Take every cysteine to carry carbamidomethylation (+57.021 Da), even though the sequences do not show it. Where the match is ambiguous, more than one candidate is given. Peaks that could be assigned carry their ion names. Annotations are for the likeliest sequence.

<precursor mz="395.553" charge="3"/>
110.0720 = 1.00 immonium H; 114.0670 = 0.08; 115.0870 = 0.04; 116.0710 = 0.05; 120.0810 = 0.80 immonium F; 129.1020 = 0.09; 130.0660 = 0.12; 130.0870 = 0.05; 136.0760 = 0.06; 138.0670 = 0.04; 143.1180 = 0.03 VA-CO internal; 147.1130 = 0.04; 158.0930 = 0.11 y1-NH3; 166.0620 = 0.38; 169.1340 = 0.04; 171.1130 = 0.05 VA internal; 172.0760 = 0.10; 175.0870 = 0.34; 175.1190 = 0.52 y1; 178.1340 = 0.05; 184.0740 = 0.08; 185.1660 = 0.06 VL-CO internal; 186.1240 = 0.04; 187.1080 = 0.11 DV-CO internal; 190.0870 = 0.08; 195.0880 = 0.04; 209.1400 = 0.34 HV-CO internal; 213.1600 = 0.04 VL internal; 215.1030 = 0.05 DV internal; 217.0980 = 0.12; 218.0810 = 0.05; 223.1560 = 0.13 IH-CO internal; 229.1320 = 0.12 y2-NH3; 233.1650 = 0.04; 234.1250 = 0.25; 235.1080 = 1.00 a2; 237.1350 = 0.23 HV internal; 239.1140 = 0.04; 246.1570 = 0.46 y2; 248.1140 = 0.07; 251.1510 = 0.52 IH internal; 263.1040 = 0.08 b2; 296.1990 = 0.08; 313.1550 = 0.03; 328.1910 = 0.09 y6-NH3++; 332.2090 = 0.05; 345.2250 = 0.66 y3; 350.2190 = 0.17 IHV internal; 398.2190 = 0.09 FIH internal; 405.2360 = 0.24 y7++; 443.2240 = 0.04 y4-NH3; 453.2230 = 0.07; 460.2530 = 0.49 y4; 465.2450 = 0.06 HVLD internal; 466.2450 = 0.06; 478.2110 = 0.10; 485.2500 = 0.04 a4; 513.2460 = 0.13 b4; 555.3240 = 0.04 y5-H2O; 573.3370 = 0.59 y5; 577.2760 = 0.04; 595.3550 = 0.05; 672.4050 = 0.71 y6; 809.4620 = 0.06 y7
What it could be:
#1 DFIHVLDVAR (confident, 99%)
Modified residues: none
Explained intensity: 77%
Bonds covered: 8 of 9
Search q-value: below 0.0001

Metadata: Derived from Neurospora crassa. Sample conditions: strain: FGSC 2489; genotype: wild type; medium: Vogel's salts, pre-grown on 2% sucrose; treatment: cellobiose; dose: 0.5%; time: 2 minute. Digestion enzyme: trypsin. Run on Q Exactive.